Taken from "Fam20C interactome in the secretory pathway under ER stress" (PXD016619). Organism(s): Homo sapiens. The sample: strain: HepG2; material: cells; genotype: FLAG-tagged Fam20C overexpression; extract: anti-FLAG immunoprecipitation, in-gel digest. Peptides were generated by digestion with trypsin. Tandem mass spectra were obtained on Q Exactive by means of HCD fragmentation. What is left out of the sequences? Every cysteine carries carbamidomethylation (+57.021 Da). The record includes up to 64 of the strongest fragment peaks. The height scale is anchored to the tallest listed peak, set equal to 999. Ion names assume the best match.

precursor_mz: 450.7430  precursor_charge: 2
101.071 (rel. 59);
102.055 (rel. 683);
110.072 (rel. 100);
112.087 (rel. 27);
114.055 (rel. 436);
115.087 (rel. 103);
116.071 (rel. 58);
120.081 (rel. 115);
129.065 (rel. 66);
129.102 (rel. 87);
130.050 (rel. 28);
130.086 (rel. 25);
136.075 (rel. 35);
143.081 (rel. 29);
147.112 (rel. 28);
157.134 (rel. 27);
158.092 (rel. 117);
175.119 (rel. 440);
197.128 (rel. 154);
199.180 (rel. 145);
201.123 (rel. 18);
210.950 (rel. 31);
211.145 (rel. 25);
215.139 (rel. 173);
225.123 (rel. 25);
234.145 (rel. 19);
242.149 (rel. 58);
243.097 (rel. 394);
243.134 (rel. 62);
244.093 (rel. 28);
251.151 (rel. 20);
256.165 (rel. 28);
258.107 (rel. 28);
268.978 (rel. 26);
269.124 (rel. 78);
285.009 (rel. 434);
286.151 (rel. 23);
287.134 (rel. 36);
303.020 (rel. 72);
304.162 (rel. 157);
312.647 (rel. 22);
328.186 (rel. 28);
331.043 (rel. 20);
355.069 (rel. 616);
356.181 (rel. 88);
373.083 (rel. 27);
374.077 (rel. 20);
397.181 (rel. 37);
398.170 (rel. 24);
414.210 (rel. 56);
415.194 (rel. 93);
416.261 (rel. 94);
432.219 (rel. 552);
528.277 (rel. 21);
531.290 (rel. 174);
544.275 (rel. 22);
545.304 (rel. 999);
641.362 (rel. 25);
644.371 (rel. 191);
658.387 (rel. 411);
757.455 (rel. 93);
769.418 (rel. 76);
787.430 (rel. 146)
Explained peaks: y1 +R (175.119); y2 +E (304.162); y3 +Q (432.219); y4 +I (545.304); y5 +I (658.387); y6 +E (787.430); b1 +(ac)-A (114.055); b2 +E (243.097); b3 +I (356.181); y1-NH3 (158.092); y2-H2O (286.151); y2-NH3 (287.134); y3-H2O (414.210); y3-NH3 (415.194); y4-NH3 (528.277); y5-NH3 (641.362); y6-H2O (769.418); a3 (328.186); internal-EI-CO (215.139); internal-EI-H2O (225.123); internal-IQ (242.149); internal-EI (243.134); internal-QE (258.107); imm Q (101.071); imm E (102.055); imm R-NH3 (112.087)
Assignment: (ac)-AEIIQER (very high, 98%)
Monoisotopic mass: 899.4712 Da; Error: +0.2 ppm; Explained intensity: 63%; Cleavages seen: 6 of 6; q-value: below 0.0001; Order not shown by the fragments: none